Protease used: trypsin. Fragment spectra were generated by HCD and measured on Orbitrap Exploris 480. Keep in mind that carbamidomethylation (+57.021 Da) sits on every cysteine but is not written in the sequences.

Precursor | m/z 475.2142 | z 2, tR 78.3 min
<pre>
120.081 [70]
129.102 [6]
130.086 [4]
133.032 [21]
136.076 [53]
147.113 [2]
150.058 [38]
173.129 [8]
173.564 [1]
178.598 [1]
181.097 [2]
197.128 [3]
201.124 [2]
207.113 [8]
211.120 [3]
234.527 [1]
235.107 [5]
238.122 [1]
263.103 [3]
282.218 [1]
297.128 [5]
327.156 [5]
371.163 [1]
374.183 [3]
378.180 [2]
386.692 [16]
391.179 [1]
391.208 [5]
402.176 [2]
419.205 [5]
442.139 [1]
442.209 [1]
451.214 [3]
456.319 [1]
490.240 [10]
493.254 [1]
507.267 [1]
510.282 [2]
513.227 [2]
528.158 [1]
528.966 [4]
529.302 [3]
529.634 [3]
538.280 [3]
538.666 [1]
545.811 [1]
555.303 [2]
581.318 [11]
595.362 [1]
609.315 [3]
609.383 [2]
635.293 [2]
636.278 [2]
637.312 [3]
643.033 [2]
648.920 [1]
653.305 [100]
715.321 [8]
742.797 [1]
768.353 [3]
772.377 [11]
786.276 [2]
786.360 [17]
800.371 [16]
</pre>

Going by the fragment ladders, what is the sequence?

The precursor at m/z 475.2142 with charge 2+ has a neutral mass of 948.414 Da.

In the y series, reading runs from the C-terminus and begins at water plus a proton (19.018):
y1 150.058: +131.040 = M
y2 297.128: +147.070 = F
y ion 715.321: +418.193 = a stretch of undetermined residues
y ion 786.360: +71.039 = A
Spacing between the final y ion and MH+: 163.06 = Y

b series, N-terminal residue first, counted from a proton (1.007):
b2 235.107: +234.100 = a gap (could be A + Y, or F + S, or H + P, in either order)
b3 391.208: +156.101 = R
b4 538.280: +147.072 = F
b5 653.305: +115.025 = D
b6 800.371: +147.066 = F
Going from the last b ion to the whole peptide (MH+ minus water): 131.04 = M

Record: peptide YARFDFM, matched; mass 948.416 Da, calculated.

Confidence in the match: almost certain, 99%
What each peak is: 150.058 (y1), 297.128 (y2), 715.321 (y5), 786.360 (y6), 235.107 (b2), 391.208 (b3), 538.280 (b4), 653.305 (b5), 327.156 (b5++), 800.371 (b6), 768.353 (y6-H2O), 374.183 (b3-NH3), 635.293 (b5-H2O), 636.278 (b5-NH3), 207.113 (a2), 510.282 (a4), 772.377 (a6), 263.103 (internal FD), 419.205 (internal RFD), 490.240 (internal ARFD), 120.081 (immonium F), 136.076 (immonium Y)